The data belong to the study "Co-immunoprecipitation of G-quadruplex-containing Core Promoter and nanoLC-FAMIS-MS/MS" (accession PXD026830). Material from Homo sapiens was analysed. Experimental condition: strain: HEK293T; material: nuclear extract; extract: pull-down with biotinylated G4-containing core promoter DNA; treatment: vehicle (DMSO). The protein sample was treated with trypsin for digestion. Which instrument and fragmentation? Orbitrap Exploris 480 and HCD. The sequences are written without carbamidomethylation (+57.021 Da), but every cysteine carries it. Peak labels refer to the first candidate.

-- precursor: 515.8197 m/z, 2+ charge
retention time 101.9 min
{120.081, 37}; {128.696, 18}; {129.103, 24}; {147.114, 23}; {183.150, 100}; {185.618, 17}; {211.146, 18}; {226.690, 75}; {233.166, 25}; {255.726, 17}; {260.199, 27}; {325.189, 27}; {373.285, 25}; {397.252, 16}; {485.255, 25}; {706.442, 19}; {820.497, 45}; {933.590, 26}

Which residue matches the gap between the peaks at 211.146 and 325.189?
Peak-to-peak difference 114.043; matches asparagine (N), residue mass 114.043.

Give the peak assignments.
120.08 is F immonium, 129.10 is y1-H2O, 147.11 is y1, 183.15 is a2, 211.15 is b2, 260.20 is y2, 325.19 is b3, 373.29 is y3, 820.50 is y7, 933.59 is y8

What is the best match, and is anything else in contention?
PINFSVILK
Match probability: 99%

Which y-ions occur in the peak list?
y1, y2, y3, y7 and y8.

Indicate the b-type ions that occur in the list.
b2 and b3.

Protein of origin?
Nucleolar complex protein 2 homolog (NOC2L, Q9Y3T9), residues 499 to 507.

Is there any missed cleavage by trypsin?
The peptide contains none.